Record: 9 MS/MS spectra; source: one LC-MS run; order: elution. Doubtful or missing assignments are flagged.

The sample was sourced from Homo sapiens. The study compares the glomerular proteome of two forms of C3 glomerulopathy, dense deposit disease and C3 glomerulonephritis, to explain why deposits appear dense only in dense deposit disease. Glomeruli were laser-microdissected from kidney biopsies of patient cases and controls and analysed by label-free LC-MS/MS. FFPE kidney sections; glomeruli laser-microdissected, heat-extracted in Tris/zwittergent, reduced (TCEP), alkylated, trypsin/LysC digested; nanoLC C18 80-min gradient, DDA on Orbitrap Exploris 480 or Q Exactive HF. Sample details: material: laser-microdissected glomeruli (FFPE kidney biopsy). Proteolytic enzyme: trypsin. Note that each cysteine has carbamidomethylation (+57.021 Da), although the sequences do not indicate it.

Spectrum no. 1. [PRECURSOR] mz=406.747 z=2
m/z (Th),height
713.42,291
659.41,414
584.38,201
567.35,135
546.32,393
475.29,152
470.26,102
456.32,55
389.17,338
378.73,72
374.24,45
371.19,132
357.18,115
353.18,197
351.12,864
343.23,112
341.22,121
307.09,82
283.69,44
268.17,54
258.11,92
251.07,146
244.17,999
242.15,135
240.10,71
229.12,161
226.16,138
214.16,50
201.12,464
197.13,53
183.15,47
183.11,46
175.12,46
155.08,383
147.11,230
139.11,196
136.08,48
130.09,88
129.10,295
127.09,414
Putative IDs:
- VQ[Deamidated]QLVPK (0.99)
PTMs: deamidation on Q2
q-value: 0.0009
Stretches of unproven order: none
Identified fragments: 244.17 is y2; 201.12 is a2; 129.10 is y1-H2O; 713.42 is y6; 147.11 is y1; 584.38 is y5; 229.12 is b2; 226.16 is y2-H2O; 567.35 is y5-NH3; 371.19 is internal Q[Deamidated]QL; 341.22 is internal QLV; 357.18 is b3; 343.23 is y3; 470.26 is b4; 130.09 is y1-NH3; 456.32 is y4

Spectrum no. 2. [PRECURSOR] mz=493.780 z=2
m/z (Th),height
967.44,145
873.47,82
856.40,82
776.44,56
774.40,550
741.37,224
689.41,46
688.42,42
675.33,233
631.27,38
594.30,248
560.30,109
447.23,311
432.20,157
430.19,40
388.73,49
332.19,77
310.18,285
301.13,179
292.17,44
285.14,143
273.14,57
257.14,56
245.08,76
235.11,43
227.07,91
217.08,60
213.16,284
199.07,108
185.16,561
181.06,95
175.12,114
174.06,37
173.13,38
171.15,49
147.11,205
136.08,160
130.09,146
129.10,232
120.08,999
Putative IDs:
- LVVN[Deamidated]IDNAK (0.99)
PTMs: deamidation on N4
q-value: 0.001
Stretches of unproven order: I5-D6, N7-A8
Identified fragments: 185.16 is a2; 774.40 is y7; 213.16 is b2; 675.33 is y6; 129.10 is y1-H2O; 147.11 is y1; 130.09 is y1-NH3; 560.30 is y5; 873.47 is y8; 332.19 is y3; 430.19 is y4-NH3

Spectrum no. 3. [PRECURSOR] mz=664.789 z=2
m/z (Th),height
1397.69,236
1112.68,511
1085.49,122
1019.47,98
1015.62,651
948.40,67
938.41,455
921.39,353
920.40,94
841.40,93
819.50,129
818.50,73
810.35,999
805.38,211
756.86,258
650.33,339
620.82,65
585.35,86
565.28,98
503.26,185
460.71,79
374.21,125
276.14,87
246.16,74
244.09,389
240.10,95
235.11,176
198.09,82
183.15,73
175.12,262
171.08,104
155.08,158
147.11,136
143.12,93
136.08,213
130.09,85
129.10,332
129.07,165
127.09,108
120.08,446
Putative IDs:
- GADFQCFQ[Deamidated]QAR (0.95)
PTMs: deamidation on Q8
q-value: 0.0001
Stretches of unproven order: G1-A2
Identified fragments: 810.35 is y6; 938.41 is y7; 120.08 is imm F; 244.09 is b3; 921.39 is y7-NH3; 650.33 is y5; 175.12 is y1; 503.26 is y4; 129.07 is b2; 374.21 is y3; 1085.49 is y8; 276.14 is internal FQ; 246.16 is y2

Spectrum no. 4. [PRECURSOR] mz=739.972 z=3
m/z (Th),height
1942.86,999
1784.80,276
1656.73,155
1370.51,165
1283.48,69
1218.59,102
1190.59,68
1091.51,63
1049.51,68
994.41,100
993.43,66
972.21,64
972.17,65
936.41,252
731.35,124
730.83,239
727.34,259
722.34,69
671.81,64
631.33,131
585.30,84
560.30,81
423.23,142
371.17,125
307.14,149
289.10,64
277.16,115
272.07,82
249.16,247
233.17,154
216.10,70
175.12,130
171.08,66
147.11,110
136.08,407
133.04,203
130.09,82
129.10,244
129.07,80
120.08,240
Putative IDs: unknown

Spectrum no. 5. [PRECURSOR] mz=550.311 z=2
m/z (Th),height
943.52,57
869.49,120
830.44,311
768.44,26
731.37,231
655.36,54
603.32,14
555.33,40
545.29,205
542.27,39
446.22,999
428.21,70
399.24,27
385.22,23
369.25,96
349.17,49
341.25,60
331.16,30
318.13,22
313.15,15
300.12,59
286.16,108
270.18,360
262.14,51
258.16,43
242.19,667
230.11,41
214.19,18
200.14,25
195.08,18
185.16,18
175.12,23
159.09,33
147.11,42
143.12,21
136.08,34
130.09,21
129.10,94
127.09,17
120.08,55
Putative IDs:
- K[Formyl]LVWVPSDK (0.90)
PTMs: formylation on K1
Stretches of unproven order: none
Identified fragments: 446.22 is y4; 242.19 is a2; 270.18 is b2; 830.44 is y7; 731.37 is y6; 545.29 is y5; 286.16 is internal VW; 369.25 is b3; 129.10 is a1; 428.21 is y4-H2O; 341.25 is a3; 300.12 is internal PSD; 943.52 is y8; 262.14 is y2; 349.17 is y3; 258.16 is internal VW-CO; 147.11 is y1; 555.33 is b4; 159.09 is imm W; 331.16 is y3-H2O; 385.22 is internal VWV; 130.09 is y1-NH3

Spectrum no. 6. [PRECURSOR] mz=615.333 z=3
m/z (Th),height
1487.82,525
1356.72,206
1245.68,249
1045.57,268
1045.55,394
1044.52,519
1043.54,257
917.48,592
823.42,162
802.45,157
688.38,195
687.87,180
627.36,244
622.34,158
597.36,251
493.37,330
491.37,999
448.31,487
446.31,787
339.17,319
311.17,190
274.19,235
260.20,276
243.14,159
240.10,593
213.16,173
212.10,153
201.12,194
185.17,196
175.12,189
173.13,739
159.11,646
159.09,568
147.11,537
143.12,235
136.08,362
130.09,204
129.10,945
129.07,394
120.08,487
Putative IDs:
- EQVLETVKN[Deamidated]NIEWLK (0.95)
PTMs: deamidation on N9
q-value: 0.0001
Stretches of unproven order: E1-V3, T6-V7, N10-W13
Identified fragments: 129.10 is y1-H2O; 240.10 is b2-H2O; 917.48 is y7; 159.09 is imm W; 147.11 is y1; 1487.82 is y12; 339.17 is b3-H2O; 260.20 is y2; 1045.57 is y8; 1245.68 is y10; 1356.72 is y11-H2O; 130.09 is y1-NH3; 687.87 is y11++; 802.45 is y6

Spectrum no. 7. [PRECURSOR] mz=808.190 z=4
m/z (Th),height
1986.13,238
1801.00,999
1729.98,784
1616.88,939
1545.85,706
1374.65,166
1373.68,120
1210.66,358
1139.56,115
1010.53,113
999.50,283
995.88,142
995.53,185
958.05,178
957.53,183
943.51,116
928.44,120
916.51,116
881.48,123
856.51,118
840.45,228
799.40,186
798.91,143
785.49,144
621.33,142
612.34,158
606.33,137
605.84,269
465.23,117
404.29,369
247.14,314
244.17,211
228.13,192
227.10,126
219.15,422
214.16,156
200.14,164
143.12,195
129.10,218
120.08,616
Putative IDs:
- VFPDKEVMLDAALALAAEISSK[Methyl]SPVAVQSTK (0.30)
- VFPDKEVMLDAALALAAE[Methyl]ISSKSPVAVQSTK (0.05)
- other (0.65)
Identified fragments, assuming the first: 1801.00 is y18; 1616.88 is y16; 1729.98 is y17; 1545.85 is y15; 120.08 is imm F; 219.15 is a2; 247.14 is b2; 129.10 is y1-H2O; 228.13 is internal VQ; 957.53 is y19++; 200.14 is internal VQ-CO; 798.91 is b15-NH3++; 928.44 is b8-H2O; 916.51 is y9

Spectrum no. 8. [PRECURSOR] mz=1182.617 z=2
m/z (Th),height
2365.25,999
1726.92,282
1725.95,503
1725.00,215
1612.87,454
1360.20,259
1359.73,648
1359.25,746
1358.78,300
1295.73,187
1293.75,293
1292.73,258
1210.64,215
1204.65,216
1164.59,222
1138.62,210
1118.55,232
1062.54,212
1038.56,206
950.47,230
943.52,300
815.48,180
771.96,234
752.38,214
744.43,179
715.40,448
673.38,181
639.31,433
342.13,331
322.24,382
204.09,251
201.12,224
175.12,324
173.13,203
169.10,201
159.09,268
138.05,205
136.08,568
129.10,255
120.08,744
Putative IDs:
- PEDPTVIAENELLGAAAAIEAAAK (0.90)
PTMs: none
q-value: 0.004
Specificity: one end was not made by the enzyme
Stretches of unproven order: P1-D3, P4-V6, A8-L13, G14-A15, A18-K24
Identified fragments: 1725.95 is y18; 1612.87 is y17; 639.31 is b6; 342.13 is b3; 943.52 is y11; 129.10 is y1-H2O; 201.12 is y2-NH3; 752.38 is b7; 673.38 is y7; 815.48 is y9; 744.43 is y8

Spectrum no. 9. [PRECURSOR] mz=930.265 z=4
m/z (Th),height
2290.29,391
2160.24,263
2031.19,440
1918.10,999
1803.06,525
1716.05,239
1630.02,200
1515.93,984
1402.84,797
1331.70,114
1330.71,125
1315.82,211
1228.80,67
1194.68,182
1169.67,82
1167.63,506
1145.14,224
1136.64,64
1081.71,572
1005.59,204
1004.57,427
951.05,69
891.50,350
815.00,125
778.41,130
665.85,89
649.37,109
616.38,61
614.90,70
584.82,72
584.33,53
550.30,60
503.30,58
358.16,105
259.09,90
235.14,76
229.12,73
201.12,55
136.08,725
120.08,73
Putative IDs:
- ADIHLVELLYYVEELDSSLISSFPLLKALK[Acetyl]TR (0.55)
- ADIHLVELLYYVEELDSSLISSFPLLK[Acetyl]ALKTR (0.30)
Identified fragments, assuming the first: 1918.10 is y17; 1515.93 is y13; 1402.84 is y12; 136.08 is imm Y; 1081.71 is y9; 1803.06 is y16; 1167.63 is b10; 2031.19 is y18; 1004.57 is b9; 891.50 is b8; 2160.24 is y19; 1716.05 is y15; 1145.14 is y20++; 1315.82 is y11; 1194.68 is y21++; 778.41 is b7; 815.00 is y14++; 1330.71 is b11; 649.37 is b6; 358.16 is internal VEE; 259.09 is internal EE; 665.85 is b11++; 120.08 is imm F; 229.12 is internal DI; 614.90 is y10++; 951.05 is y17-NH3++; 1228.80 is y10; 1136.64 is y20-NH3++; 550.30 is b5; 201.12 is internal SL; 584.33 is b10++